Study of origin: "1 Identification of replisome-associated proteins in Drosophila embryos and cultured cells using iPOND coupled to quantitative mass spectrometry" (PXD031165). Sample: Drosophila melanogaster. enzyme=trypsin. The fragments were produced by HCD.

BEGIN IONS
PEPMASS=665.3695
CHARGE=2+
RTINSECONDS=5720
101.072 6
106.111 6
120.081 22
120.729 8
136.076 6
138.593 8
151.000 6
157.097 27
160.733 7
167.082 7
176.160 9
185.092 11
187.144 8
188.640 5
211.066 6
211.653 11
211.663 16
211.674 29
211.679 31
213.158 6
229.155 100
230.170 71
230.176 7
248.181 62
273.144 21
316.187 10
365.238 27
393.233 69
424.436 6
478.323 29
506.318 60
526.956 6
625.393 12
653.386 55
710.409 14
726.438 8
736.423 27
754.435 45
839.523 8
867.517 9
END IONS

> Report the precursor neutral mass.
Evaluating 2 × (m/z − 1.00728) gives 1328.724 Da.

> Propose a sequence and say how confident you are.
[+229.1629]-YIFTIM[+15.9949]SPL
Confidence: 0.99

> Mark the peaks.
120.081 Imm-F | 136.076 Imm-Y | 157.097 internal SP-CO | 167.082 internal SP-H2O | 185.092 internal SP | 229.155 y2 | 230.170 whole tag | 316.187 y3 | 365.238 a1 | 393.233 b1 | 478.323 a2 | 506.318 b2 | 625.393 a3 | 653.386 b3 | 726.438 a4 | 736.423 b4-H2O | 754.435 b4 | 839.523 a5 | 867.517 b5